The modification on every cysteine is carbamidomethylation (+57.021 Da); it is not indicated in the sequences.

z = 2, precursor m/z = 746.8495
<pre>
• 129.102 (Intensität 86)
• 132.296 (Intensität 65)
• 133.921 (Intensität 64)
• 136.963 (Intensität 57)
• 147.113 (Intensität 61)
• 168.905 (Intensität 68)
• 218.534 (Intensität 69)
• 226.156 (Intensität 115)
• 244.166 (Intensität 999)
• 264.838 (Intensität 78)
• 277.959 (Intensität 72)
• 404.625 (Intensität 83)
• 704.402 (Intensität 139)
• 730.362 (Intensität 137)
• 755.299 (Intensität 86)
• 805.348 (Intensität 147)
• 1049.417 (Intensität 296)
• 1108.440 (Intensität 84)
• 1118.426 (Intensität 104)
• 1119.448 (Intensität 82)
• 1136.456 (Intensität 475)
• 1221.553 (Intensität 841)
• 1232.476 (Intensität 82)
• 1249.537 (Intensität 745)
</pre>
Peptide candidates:
#1 RPFSSDDEDSIPK	0.90
Modifications: none
Formula: C63H97N17O25
Precursor mass error: +0.2 ppm
Bond coverage: 5 of 12
Protein match: non-specific serine/threonine protein kinase (LOC113503141, A0A7E5WKW3)
Protein positions: 295-307
Species: Trichoplusia ni
Order taken from the database: R1-D7, E8-D9
Assigned peaks:
| m/z | ion |
|---|---|
| 147.113 | y1 |
| 244.166 | y2 |
| 805.348 | b7 |
| 1049.417 | b9 |
| 1136.456 | b10 |
| 1249.537 | b11 |
| 129.102 | y1-H2O |
| 226.156 | y2-H2O |

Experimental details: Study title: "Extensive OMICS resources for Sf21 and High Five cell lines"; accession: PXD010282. Species listed for the study: Spodoptera frugiperda and Trichoplusia ni. Experimental condition: strain: High Five; material: cells; extract: tryptic peptides, high pH reversed-phase prefractionated; method: MaxQuant Andromeda peak list, HCD FTMS. The digestion used trypsin. Fragment peaks have been charge-reduced to 1+ wherever their charge could be determined.